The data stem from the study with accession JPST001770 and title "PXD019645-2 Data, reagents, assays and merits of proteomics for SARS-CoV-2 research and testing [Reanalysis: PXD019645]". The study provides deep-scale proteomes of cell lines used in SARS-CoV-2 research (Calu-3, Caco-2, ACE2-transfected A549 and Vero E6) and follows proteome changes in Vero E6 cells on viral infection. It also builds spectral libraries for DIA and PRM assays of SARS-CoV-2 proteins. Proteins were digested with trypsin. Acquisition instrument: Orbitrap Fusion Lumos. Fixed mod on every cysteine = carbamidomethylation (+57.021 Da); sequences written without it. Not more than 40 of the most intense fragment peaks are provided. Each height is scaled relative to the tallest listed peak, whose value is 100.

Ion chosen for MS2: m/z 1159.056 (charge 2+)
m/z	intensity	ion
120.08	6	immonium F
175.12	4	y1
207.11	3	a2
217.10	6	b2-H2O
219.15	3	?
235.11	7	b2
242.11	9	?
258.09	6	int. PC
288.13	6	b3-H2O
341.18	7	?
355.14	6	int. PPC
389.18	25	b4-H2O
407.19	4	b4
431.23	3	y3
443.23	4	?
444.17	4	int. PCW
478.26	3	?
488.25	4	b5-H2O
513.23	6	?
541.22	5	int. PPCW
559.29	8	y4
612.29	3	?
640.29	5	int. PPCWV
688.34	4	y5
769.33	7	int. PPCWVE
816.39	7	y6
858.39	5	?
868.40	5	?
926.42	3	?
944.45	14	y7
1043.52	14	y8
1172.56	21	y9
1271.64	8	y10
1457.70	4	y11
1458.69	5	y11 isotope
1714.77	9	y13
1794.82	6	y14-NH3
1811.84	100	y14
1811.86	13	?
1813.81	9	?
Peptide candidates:
* FSATVPPCWVEVQQEQQQR [99%]
Molecular formula: C101H153N29O32S
Theoretical neutral mass: 2316.0957 Da
Observed mass: 2316.097 Da
Residues the ladder does not order: F1-S2, A3-T4, P7-C8